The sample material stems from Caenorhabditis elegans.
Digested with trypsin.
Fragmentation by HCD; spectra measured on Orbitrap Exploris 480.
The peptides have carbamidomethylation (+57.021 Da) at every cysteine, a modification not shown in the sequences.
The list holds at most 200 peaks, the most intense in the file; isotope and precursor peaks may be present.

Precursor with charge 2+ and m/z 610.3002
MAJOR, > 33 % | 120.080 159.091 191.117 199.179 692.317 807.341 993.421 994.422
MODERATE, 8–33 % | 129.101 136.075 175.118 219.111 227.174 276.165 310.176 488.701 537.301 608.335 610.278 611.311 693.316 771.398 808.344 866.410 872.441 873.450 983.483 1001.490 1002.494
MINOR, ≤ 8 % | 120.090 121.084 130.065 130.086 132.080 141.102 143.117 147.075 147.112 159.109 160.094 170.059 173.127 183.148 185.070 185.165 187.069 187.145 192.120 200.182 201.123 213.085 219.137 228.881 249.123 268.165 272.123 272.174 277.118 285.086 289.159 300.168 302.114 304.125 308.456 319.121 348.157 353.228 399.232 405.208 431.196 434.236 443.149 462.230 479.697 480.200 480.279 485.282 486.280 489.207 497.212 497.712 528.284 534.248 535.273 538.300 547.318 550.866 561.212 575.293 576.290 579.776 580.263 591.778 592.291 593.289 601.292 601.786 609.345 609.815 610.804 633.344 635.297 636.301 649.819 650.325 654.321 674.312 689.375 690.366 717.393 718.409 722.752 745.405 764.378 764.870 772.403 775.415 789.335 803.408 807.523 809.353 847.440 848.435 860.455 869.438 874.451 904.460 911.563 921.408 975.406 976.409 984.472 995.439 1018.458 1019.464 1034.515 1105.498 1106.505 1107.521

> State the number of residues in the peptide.
Length: 10 residues.

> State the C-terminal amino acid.
Arginine, symbol R.

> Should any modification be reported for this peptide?
No, none.

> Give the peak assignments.
- 175.118: y1 +R
- 276.165: y2 +T
- 405.208: y3 +E
- 534.248: y4 +E
- 635.297: y5 +T
- 692.317: y6 +G
- 807.341: y7 +D
- 993.421: y8 +W
- 497.212: y8^2
- 1106.505: y9 +I
- 227.174: b2 +LI
- 528.284: b4 +WD
- 674.312: y6-H2O
- 789.335: y7-H2O
- 975.406: y8-H2O
- 488.701: y8-NH3^2
- 199.179: a2
- 601.292: p-H2O^2
- 601.786: p-NH3^2
- 272.174: int. IW-CO
- 300.168: int. IW
- 302.114: int. WD
- 159.091: immonium W
- 160.094: immonium W 13C
- 200.182: a2 13C
- 489.207: y8-NH3^2 13C
- 497.712: y8^2 13C
- 636.301: y5 13C
- 693.316: y6 13C
- 808.344: y7 13C
- 809.353: y7 13C2
- 976.409: y8-H2O 13C
- 994.422: y8 13C

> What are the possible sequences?
* LIWDGTEETR | 99%